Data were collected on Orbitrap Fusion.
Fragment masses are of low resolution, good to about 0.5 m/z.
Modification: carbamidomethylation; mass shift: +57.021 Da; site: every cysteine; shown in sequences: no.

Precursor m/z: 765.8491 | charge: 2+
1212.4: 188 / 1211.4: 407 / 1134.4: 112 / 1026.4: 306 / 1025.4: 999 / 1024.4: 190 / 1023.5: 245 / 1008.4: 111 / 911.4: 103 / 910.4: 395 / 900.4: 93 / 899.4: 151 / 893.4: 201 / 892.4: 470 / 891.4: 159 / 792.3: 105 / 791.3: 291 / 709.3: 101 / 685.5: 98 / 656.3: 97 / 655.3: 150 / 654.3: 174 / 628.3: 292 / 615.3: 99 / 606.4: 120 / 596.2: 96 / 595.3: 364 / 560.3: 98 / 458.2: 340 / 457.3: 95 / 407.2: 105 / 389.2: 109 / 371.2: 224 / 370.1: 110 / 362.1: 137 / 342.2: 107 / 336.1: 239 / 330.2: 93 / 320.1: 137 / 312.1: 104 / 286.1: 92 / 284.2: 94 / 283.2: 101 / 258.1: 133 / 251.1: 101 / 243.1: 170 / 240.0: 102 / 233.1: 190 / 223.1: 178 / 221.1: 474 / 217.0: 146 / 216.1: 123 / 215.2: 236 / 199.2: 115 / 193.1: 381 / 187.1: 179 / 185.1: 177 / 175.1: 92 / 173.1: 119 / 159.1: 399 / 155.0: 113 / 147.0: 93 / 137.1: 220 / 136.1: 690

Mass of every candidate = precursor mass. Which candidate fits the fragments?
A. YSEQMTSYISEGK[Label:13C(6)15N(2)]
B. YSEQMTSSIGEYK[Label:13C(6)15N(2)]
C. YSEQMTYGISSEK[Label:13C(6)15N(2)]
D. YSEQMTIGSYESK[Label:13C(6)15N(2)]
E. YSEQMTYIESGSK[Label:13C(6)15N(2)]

Answer: C
Matched fragment ions of the b and y series: 5 for A, 5 for B, 9 for C, 7 for D and 6 for E.

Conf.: 99%
Labelled peaks: 155.0 -> y1; 223.1 -> a2; 233.1 -> b2-H2O; 251.1 -> b2; 362.1 -> b3-H2O; 371.2 -> y3; 458.2 -> y4; 628.3 -> y6; 791.3 -> y7; 792.3 -> y7 isotope; 892.4 -> y8; 893.4 -> y8 isotope; 1023.5 -> y9; 1024.4 -> y9 isotope; 1134.4 -> y10-NH3